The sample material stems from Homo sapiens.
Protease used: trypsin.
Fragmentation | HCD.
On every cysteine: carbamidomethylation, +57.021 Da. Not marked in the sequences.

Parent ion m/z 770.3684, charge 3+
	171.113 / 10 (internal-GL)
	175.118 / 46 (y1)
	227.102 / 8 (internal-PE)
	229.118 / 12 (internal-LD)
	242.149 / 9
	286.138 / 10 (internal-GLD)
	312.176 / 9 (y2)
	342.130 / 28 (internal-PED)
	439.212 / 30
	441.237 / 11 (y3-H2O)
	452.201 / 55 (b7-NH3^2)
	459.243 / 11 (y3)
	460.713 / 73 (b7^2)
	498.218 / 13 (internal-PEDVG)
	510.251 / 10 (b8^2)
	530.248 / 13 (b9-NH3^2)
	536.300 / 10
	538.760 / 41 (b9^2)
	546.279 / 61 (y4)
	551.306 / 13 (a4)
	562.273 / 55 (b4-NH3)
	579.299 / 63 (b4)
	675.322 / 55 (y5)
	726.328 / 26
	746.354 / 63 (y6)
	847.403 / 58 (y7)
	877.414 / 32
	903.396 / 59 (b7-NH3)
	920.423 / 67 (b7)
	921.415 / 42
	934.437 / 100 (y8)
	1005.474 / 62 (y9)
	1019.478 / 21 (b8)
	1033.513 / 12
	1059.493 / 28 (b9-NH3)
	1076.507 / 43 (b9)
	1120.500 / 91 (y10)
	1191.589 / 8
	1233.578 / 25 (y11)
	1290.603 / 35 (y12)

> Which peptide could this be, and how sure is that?
  (carb)-HRELPEDVGLDASTAESFHR - 99%

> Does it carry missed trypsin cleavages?
1 altogether: after R2.